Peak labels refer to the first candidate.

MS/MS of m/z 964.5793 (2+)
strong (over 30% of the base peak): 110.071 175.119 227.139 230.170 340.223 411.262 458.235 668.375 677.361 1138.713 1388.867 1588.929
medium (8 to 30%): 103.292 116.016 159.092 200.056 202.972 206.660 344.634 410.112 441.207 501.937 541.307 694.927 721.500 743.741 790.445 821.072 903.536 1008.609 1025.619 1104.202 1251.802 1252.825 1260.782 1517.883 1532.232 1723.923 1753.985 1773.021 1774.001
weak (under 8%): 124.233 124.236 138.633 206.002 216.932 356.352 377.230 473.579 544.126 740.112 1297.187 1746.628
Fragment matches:
175.119	y1
458.235	y4
668.375	y6
1025.619	y7
1138.713	y8
1251.802	y9
1388.867	y10
694.927	y10++
1517.883	y11
1588.929	y12
227.139	b2
340.223	b3
411.262	b4
677.361	b6
790.445	b7
903.536	b8
1260.782	b9
441.207	y4-NH3
1008.609	y7-NH3
110.071	imm(H)
230.170	cleaved tag
Assignment: (+42.01)-ALLAEHLLK(+229.16)PLPADR
P(correct): 0.99
Not ruled out: none in contention
PTMs: acetylation on the N-terminus and a TMT 6/10/11-plex tag on K9 | Monoisotopic mass: 1927.1458 Da | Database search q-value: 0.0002 | From protein: Glycolipid transfer protein (Gltp, Q9JL62) | Position in protein: 2-16 | Organism: Mus musculus | Order not fixed by the main ion series: A1-L2, P10-L11, P12-D14

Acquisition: Sample source (organism): Mus musculus. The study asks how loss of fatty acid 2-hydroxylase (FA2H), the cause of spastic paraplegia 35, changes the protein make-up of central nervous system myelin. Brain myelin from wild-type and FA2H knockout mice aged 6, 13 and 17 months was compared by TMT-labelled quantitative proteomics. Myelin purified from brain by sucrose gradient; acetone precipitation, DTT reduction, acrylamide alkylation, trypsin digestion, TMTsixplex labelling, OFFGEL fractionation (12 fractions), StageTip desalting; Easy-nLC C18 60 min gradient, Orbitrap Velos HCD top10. Experimental condition: material: brain myelin; mixed conditions: wild type and FA2H knockout at 6, 13 and 17 months. The sample was digested using trypsin. Instrument: LTQ Orbitrap Velos. The peak lists were processed by MaxQuant, which moves fragments of known charge to their 1+ m/z.